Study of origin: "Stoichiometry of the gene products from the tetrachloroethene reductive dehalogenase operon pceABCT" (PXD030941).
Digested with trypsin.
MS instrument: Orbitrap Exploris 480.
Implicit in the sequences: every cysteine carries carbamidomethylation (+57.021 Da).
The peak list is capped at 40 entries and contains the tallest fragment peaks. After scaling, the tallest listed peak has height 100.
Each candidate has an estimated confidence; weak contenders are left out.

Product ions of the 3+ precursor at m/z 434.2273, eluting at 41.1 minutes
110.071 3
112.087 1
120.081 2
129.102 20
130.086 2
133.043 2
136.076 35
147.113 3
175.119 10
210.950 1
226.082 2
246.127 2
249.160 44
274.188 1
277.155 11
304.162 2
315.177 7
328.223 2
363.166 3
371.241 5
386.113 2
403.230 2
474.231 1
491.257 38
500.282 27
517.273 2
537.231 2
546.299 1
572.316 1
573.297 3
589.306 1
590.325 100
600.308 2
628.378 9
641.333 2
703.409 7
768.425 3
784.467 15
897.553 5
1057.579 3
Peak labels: y1+ +R (175.119), y2+ +E (304.162), y3+ +V (403.230), y4+ +P (500.282), y5+ +K (628.378), y7+ +GV (784.467), y8+ +I (897.553), y9+ +C (1057.579), b2-H2O+ (226.082), b3-H2O+ (386.113), immonium R-NH3 (112.087), immonium C(cam) (133.043)
Top hit: ENCIGVKPVER
Estimated confidence: very strong
Alternatives: none
Mods: only the fixed ones | Elemental formula: C54H93N17O18S | Mass error: -0.3 ppm | Matched intensity: 21% | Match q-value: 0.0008 | Termini: one end was not made by the enzyme